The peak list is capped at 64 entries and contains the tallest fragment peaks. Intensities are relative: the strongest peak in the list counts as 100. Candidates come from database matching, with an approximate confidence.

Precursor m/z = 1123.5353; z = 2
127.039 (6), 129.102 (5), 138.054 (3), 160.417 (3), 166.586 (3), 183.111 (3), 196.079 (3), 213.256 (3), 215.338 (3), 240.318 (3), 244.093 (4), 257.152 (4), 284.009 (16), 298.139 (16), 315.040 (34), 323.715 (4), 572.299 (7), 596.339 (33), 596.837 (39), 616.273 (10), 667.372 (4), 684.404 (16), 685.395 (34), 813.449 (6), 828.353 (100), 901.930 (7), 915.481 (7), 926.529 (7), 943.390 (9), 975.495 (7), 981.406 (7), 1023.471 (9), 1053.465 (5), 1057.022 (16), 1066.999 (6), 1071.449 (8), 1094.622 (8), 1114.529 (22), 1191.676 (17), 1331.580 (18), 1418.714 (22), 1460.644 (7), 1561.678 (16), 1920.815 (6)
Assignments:
828.353 → y6
685.395 → b7
1114.529 → prec-H2O²⁺
1418.714 → b13
1331.580 → y10
1561.678 → y12
1057.022 → b18²⁺
616.273 → y4
1023.471 → y17²⁺
943.390 → y7
1071.449 → y8
901.930 → y14²⁺
1460.644 → y11
572.299 → b6
915.481 → b9
975.495 → b17²⁺
1066.999 → y18²⁺
667.372 → b7-H2O
244.093 → internal QD
183.111 → b2-H2O
Likeliest peptide: LSAGDKLTEFLQDPDRYYD
Conf.: firm, 99%
Modified residues: none | Error: +1.0 ppm | Bonds covered: 13 of 18 | Organism: Homo sapiens | Precursor neutral mass: 2245.056 Da | Order not shown by the fragments: A3-D5, F10-L11, P14-D15, R16-Y17

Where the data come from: The sample is from Homo sapiens. MS2 fragmentation method: HCD.